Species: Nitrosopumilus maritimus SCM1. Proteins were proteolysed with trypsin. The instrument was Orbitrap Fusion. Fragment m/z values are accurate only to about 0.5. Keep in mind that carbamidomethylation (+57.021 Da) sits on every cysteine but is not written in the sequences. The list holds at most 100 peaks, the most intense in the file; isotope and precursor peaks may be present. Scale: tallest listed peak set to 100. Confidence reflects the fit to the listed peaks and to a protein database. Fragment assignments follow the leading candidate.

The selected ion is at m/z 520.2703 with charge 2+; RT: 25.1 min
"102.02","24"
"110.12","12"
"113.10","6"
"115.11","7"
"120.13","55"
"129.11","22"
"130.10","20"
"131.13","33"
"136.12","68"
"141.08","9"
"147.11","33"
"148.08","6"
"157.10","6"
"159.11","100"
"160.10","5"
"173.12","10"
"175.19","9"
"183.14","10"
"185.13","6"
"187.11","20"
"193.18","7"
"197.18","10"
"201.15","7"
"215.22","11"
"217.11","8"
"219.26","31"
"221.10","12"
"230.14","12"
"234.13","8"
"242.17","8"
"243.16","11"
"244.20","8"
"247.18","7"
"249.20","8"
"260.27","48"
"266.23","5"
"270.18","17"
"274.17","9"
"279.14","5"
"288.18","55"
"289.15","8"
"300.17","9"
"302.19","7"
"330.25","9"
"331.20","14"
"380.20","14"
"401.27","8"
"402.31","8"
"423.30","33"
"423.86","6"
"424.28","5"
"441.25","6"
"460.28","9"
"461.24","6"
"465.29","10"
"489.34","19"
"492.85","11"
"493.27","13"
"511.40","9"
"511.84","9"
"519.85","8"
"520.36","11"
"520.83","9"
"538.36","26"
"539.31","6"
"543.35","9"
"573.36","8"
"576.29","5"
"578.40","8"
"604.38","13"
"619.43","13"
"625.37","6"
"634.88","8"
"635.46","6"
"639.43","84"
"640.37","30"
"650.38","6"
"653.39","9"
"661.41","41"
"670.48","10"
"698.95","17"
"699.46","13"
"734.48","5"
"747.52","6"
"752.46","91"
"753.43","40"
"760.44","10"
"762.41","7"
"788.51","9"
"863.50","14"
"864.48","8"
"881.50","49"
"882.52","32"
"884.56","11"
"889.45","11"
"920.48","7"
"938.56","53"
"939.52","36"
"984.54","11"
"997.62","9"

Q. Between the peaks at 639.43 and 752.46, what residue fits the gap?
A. Subtraction gives 113.03, which matches the residue mass of leucine or isoleucine (L/I) (113.08).

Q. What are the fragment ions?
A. y1 +K 147.11, y2 +L 260.27, y3 +Y 423.30, y4 +D 538.36, y5 +T 639.43, y6 +L 752.46, y7 +E 881.50, y7(2+) 441.25, y8 +G 938.56, b2 +TG 159.11, b3 +E 288.18, b4 +L 401.27, y1-H2O 129.11, y2-H2O 242.17, y6-H2O 734.48, y7-H2O 863.50, y8-H2O 920.48, b2-H2O 141.08, b3-H2O 270.18, b7-H2O 762.41, a2 131.13, precursor-H2O(2+) 511.40, imm. Y 136.12, y4 M+1 539.31, y5 M+1 640.37, y6 M+1 753.43, y7 M+1 882.52, y8 M+1 939.52

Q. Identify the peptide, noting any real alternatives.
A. TGELTDYLK (prob. 99%)

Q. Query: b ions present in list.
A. b2, b3 and b4.

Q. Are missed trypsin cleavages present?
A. No site was missed.

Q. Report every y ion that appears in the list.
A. y1, y2, y3, y4, y5, y6, y7 and y8.